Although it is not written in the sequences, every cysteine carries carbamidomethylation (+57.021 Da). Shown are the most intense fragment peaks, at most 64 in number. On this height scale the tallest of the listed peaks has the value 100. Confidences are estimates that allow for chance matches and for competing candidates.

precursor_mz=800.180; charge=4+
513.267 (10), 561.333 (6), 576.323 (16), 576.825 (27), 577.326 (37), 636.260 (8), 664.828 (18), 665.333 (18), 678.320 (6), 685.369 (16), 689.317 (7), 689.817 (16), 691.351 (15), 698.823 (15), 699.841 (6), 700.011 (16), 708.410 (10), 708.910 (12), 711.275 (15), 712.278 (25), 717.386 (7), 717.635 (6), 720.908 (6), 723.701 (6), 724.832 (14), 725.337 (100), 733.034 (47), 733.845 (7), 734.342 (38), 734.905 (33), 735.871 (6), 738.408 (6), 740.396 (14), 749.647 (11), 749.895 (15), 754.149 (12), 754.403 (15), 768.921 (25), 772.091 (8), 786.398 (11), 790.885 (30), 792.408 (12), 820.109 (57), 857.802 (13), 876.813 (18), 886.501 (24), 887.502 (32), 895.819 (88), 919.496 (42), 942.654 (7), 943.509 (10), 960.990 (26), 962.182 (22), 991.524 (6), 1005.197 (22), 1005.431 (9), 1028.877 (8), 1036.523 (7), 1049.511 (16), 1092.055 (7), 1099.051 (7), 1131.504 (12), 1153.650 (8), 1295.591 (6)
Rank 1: IAEQAGGLGSTGQERVLDVNPEKVHQRVPL
Certainty: 90%
Theoretical neutral mass: 3196.6953 Da
Protein match: fructose-bisphosphatase (CHLRE_12g510650v5, A8IKQ0)
Residues: 368-397
Species: Chlamydomonas reinhardtii
Precursor neutral mass: 3196.691 Da
Residues whose order the peaks leave open: G9-S10, G12-D18, V19-L30
Peaks accounted for:
513.267 10 b5
561.333 6 ?
576.323 16 ?
576.825 27 ?
577.326 37 ?
636.260 8 ?
664.828 18 ?
665.333 18 ?
678.320 6 ?
685.369 16 ?
689.317 7 ?
689.817 16 ?
691.351 15 ?
698.823 15 ?
699.841 6 ?
700.011 16 ?
708.410 10 y12(2+)
708.910 12 y12(2+) 13C
711.275 15 ?
712.278 25 ?
717.386 7 ?
717.635 6 ?
720.908 6 ?
723.701 6 ?
724.832 14 ?
725.337 100 ?
733.034 47 ?
733.845 7 ?
734.342 38 ?
734.905 33 ?
735.871 6 ?
738.408 6 y19(3+)
740.396 14 b8
749.647 11 ?
749.895 15 ?
754.149 12 y28(4+)
754.403 15 y28(4+) 13C
768.921 25 ?
772.091 8 y20(3+)
786.398 11 ?
790.885 30 ?
792.408 12 ?
820.109 57 y22(3+)
857.802 13 y23(3+)
876.813 18 y24(3+)
886.501 24 ?
887.502 32 ?
895.819 88 y25(3+)
919.496 42 y26(3+)
942.654 7 ?
943.509 10 ?
960.990 26 ?
962.182 22 y27(3+)
991.524 6 ?
1005.197 22 y28(3+)
1005.431 9 ?
1028.877 8 y29(3+)
1036.523 7 ?
1049.511 16 ?
1092.055 7 ?
1099.051 7 ?
1131.504 12 ?
1153.650 8 ?
1295.591 6 ?

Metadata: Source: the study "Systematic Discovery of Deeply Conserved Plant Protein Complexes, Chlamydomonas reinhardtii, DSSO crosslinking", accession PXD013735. organism=Chlamydomonas reinhardtii. Sample details: run type: fraction series; strain: UTEX 90; material: whole-cell native extract; treatment: DSSO crosslinking (0.5 mM, 1 hour); extract: size exclusion chromatography fraction of native extract; fraction: SEC fraction 19. Digestion enzyme: chymotrypsin. Instrument: Orbitrap Fusion Lumos; fragmentation: CID.